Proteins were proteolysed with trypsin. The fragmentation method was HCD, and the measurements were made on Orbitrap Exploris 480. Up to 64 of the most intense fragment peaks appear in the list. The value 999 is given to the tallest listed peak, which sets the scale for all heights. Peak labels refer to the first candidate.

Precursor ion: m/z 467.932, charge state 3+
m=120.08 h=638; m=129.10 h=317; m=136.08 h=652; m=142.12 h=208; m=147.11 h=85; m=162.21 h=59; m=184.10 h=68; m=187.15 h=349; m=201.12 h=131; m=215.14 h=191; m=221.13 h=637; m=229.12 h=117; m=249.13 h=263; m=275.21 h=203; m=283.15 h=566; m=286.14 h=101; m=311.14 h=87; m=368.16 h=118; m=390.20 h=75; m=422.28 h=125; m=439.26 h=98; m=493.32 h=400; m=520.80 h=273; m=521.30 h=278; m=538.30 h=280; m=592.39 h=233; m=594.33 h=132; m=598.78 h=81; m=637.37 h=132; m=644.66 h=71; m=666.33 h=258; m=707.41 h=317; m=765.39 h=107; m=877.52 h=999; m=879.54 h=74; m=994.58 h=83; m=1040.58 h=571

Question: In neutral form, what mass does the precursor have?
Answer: Mass (neutral) 1400.774 Da, computed as (m/z − 1.00728) × 3.

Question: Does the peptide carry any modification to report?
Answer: No modification to report.

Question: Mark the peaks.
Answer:
m/z 147.11: y1
m/z 275.21: y2
m/z 422.28: y3
m/z 493.32: y4
m/z 592.39: y5
m/z 707.41: y6
m/z 877.52: y8
m/z 439.26: y8++
m/z 1040.58: y9
m/z 520.80: y9++
m/z 594.33: y10++
m/z 215.14: b2
m/z 129.10: y1-H2O
m/z 187.15: a2
m/z 201.12: internal LD-CO
m/z 221.13: internal TF-CO
m/z 229.12: internal LD
m/z 249.13: internal TF
m/z 283.15: internal FY-CO
m/z 286.14: internal GLD
m/z 311.14: internal FY
m/z 368.16: internal FYG
m/z 120.08: F immonium
m/z 136.08: Y immonium
m/z 521.30: y9++ isotope

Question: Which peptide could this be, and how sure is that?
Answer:
1) ITFYGLDVAFKK, probability 99%

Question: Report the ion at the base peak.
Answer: The annotation at m/z 877.52 is y8, which stands for the last 8 residues (GLDVAFKK), charge 1+.

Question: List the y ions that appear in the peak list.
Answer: y1, y2, y3, y4, y5, y6, y8, y9 and y10.

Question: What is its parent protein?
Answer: Uncharacterized protein (C3Y92_18175, A0A4P6HP57, Solidesulfovibrio carbinolicus), residues 54 to 65.